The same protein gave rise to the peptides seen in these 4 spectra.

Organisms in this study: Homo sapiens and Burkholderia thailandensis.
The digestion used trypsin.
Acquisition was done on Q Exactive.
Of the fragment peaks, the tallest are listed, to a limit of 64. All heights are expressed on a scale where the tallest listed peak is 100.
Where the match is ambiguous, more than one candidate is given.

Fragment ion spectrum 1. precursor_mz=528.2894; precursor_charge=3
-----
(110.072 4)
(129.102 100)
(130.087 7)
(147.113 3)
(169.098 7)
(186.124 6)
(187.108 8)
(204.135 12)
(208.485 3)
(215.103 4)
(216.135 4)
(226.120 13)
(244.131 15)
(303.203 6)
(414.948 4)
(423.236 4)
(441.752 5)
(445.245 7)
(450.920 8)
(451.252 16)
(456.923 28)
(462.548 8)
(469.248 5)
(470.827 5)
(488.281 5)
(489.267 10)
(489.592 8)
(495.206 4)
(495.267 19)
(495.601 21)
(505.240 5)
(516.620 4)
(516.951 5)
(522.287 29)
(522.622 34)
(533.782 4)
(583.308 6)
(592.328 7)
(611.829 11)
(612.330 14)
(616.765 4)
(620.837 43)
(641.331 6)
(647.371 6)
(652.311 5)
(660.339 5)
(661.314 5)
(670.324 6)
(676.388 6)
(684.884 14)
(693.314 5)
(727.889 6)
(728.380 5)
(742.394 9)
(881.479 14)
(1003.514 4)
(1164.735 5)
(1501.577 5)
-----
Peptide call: VDKGSSKPHTDKVGK (prob. 99%)
Marked peaks:
-----
(110.072 4) [imm(H)]
(129.102 100) [y1-H2O]
(130.087 7) [y1-NH3]
(147.113 3) [y1]
(169.098 7) [?]
(186.124 6) [y2-H2O]
(187.108 8) [a2]
(204.135 12) [y2]
(208.485 3) [?]
(215.103 4) [b2]
(216.135 4) [?]
(226.120 13) [?]
(244.131 15) [b5²⁺]
(303.203 6) [y3]
(414.948 4) [?]
(423.236 4) [?]
(441.752 5) [?]
(445.245 7) [?]
(450.920 8) [?]
(451.252 16) [?]
(456.923 28) [y13³⁺]
(462.548 8) [?]
(469.248 5) [b5-H2O]
(470.827 5) [?]
(488.281 5) [?]
(489.267 10) [?]
(489.592 8) [?]
(495.206 4) [?]
(495.267 19) [y14³⁺]
(495.601 21) [y14³⁺ iso1]
(505.240 5) [?]
(516.620 4) [?]
(516.951 5) [?]
(522.287 29) [p-H2O³⁺]
(522.622 34) [p-NH3³⁺]
(533.782 4) [?]
(583.308 6) [?]
(592.328 7) [y11²⁺]
(611.829 11) [y12-H2O²⁺]
(612.330 14) [y12-NH3²⁺]
(616.765 4) [?]
(620.837 43) [y12²⁺]
(641.331 6) [?]
(647.371 6) [y6]
(652.311 5) [?]
(660.339 5) [?]
(661.314 5) [?]
(670.324 6) [?]
(676.388 6) [?]
(684.884 14) [y13²⁺]
(693.314 5) [?]
(727.889 6) [?]
(728.380 5) [?]
(742.394 9) [y14²⁺]
(881.479 14) [y8]
(1003.514 4) [?]
(1164.735 5) [?]
(1501.577 5) [?]
-----

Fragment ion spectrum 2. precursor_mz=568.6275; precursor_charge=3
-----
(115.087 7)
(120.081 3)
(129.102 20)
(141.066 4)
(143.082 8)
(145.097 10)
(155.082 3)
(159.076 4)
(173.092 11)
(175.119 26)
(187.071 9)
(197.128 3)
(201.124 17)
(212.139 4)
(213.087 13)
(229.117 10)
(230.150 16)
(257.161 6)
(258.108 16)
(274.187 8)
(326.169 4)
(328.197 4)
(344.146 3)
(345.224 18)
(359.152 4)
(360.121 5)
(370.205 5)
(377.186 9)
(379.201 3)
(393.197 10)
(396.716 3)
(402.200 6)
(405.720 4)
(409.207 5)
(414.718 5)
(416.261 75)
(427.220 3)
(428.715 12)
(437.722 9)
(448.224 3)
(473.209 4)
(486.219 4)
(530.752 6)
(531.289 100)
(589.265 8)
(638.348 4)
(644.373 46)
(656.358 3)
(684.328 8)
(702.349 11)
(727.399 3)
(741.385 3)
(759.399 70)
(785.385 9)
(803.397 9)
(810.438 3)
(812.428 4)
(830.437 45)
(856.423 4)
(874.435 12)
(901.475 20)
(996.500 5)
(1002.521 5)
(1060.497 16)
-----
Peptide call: TKM[Oxidation]PDLTAADLDAAVR (prob. 99%)
Marked peaks:
-----
(115.087 7) [int AA-CO]
(120.081 3) [?]
(129.102 20) [?]
(141.066 4) [?]
(143.082 8) [int AA]
(145.097 10) [int TA-CO]
(155.082 3) [int TA-H2O]
(159.076 4) [int AD-CO]
(173.092 11) [int TA]
(175.119 26) [y1]
(187.071 9) [int AD]
(197.128 3) [?]
(201.124 17) [int DL-CO]
(212.139 4) [b2-H2O]
(213.087 13) [int PD]
(229.117 10) [int DL]
(230.150 16) [b2]
(257.161 6) [y2-NH3]
(258.108 16) [int AAD]
(274.187 8) [y2]
(326.169 4) [int PDL]
(328.197 4) [y3-NH3]
(344.146 3) [int DLD]
(345.224 18) [y3]
(359.152 4) [?]
(360.121 5) [int M[Oxidation]PD]
(370.205 5) [?]
(377.186 9) [b3]
(379.201 3) [?]
(393.197 10) [b7-H2O²⁺]
(396.716 3) [?]
(402.200 6) [b7²⁺]
(405.720 4) [?]
(409.207 5) [?]
(414.718 5) [?]
(416.261 75) [y4]
(427.220 3) [int PDLT]
(428.715 12) [b8-H2O²⁺]
(437.722 9) [b8²⁺]
(448.224 3) [?]
(473.209 4) [int M[Oxidation]PDL]
(486.219 4) [?]
(530.752 6) [b10²⁺]
(531.289 100) [y5]
(589.265 8) [b5]
(638.348 4) [b6-CH4SO]
(644.373 46) [y6]
(656.358 3) [?]
(684.328 8) [?]
(702.349 11) [b6]
(727.399 3) [?]
(741.385 3) [y7-H2O]
(759.399 70) [y7]
(785.385 9) [b7-H2O]
(803.397 9) [b7]
(810.438 3) [b8-CH4SO]
(812.428 4) [y8-H2O]
(830.437 45) [y8]
(856.423 4) [b8-H2O]
(874.435 12) [b8]
(901.475 20) [y9]
(996.500 5) [b10-CH4SO]
(1002.521 5) [y10]
(1060.497 16) [b10]
-----

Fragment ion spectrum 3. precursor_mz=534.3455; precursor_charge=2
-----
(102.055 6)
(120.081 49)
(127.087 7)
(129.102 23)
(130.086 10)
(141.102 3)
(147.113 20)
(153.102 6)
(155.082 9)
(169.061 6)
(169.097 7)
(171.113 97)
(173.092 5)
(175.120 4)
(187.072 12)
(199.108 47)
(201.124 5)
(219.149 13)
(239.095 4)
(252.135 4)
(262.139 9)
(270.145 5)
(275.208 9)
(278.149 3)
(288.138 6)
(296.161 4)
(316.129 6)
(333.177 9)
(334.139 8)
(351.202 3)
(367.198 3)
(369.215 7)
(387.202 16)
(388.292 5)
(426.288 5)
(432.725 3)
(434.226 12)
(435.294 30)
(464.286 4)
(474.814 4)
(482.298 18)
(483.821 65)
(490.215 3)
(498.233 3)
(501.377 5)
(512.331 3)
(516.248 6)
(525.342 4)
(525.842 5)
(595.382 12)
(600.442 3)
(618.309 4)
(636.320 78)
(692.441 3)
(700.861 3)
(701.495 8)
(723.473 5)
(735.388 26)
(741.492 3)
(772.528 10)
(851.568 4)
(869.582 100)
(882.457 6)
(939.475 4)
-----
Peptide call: TPPATVLIKK (prob. 99%)
Marked peaks:
-----
(102.055 6) [?]
(120.081 49) [?]
(127.087 7) [?]
(129.102 23) [y1-H2O]
(130.086 10) [y1-NH3]
(141.102 3) [int PA-CO]
(147.113 20) [y1]
(153.102 6) [?]
(155.082 9) [int AT-H2O]
(169.061 6) [?]
(169.097 7) [int PA]
(171.113 97) [a2]
(173.092 5) [int AT]
(175.120 4) [?]
(187.072 12) [?]
(199.108 47) [b2]
(201.124 5) [int TV]
(219.149 13) [?]
(239.095 4) [?]
(252.135 4) [int PAT-H2O]
(262.139 9) [?]
(270.145 5) [int PAT]
(275.208 9) [y2]
(278.149 3) [b3-H2O]
(288.138 6) [?]
(296.161 4) [b3]
(316.129 6) [?]
(333.177 9) [?]
(334.139 8) [?]
(351.202 3) [?]
(367.198 3) [b4]
(369.215 7) [int PATV]
(387.202 16) [?]
(388.292 5) [y3]
(426.288 5) [y8-H2O²⁺]
(432.725 3) [?]
(434.226 12) [?]
(435.294 30) [y8²⁺]
(464.286 4) [?]
(474.814 4) [y9-H2O²⁺]
(482.298 18) [int PATVL]
(483.821 65) [y9²⁺]
(490.215 3) [?]
(498.233 3) [?]
(501.377 5) [y4]
(512.331 3) [?]
(516.248 6) [?]
(525.342 4) [p-H2O²⁺]
(525.842 5) [p-H2O²⁺ iso1]
(595.382 12) [int PATVLI]
(600.442 3) [y5]
(618.309 4) [?]
(636.320 78) [?]
(692.441 3) [?]
(700.861 3) [?]
(701.495 8) [y6]
(723.473 5) [?]
(735.388 26) [?]
(741.492 3) [?]
(772.528 10) [y7]
(851.568 4) [y8-H2O]
(869.582 100) [y8]
(882.457 6) [?]
(939.475 4) [?]
-----

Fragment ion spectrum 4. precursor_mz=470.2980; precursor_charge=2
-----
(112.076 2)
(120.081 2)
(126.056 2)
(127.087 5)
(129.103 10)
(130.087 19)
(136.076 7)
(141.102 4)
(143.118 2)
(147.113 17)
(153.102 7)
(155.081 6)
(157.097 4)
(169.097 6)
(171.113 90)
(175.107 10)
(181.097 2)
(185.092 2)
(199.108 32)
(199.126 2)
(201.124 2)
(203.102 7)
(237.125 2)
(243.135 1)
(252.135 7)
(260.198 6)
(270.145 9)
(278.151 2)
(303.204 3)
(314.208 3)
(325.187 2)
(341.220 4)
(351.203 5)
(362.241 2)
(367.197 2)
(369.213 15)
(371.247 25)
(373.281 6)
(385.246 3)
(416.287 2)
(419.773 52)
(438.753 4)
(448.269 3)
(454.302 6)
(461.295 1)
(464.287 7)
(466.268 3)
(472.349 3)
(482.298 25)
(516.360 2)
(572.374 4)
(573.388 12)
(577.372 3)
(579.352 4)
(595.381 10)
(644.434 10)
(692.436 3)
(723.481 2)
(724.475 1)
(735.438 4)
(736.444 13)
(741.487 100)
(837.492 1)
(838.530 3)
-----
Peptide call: TPPATVLIK (prob. 99%)
Marked peaks:
-----
(112.076 2) [?]
(120.081 2) [?]
(126.056 2) [?]
(127.087 5) [?]
(129.103 10) [y1-H2O]
(130.087 19) [y1-NH3]
(136.076 7) [?]
(141.102 4) [int PA-CO]
(143.118 2) [?]
(147.113 17) [y1]
(153.102 7) [?]
(155.081 6) [?]
(157.097 4) [?]
(169.097 6) [int PA]
(171.113 90) [a2]
(175.107 10) [?]
(181.097 2) [b2-H2O]
(185.092 2) [?]
(199.108 32) [b2]
(199.126 2) [?]
(201.124 2) [int TV]
(203.102 7) [?]
(237.125 2) [?]
(243.135 1) [?]
(252.135 7) [int PAT-H2O]
(260.198 6) [y2]
(270.145 9) [int PAT]
(278.151 2) [b3-H2O]
(303.204 3) [?]
(314.208 3) [y6-NH3²⁺]
(325.187 2) [?]
(341.220 4) [?]
(351.203 5) [?]
(362.241 2) [y7-H2O²⁺]
(367.197 2) [b4]
(369.213 15) [int PATV]
(371.247 25) [y7²⁺]
(373.281 6) [y3]
(385.246 3) [int ATVL]
(416.287 2) [?]
(419.773 52) [y8²⁺]
(438.753 4) [?]
(448.269 3) [?]
(454.302 6) [?]
(461.295 1) [p-H2O²⁺]
(464.287 7) [?]
(466.268 3) [int PPATV]
(472.349 3) [y4]
(482.298 25) [int PATVL]
(516.360 2) [?]
(572.374 4) [?]
(573.388 12) [?]
(577.372 3) [?]
(579.352 4) [int PPATVL]
(595.381 10) [int PATVLI]
(644.434 10) [y6]
(692.436 3) [?]
(723.481 2) [y7-H2O]
(724.475 1) [?]
(735.438 4) [?]
(736.444 13) [?]
(741.487 100) [y7]
(837.492 1) [?]
(838.530 3) [?]
-----

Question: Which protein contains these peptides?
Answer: Large ribosomal subunit protein uL11 (rplK, Q2SU15, Burkholderia thailandensis).

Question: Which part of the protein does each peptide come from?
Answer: TPPATVLIK (73-81), TPPATVLIKK (73-82), VDKGSSKPHTDKVGK (86-100), TKMPDLTAADLDAAVR (112-127).

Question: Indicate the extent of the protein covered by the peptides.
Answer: 41 of 143 residues; coverage 29%.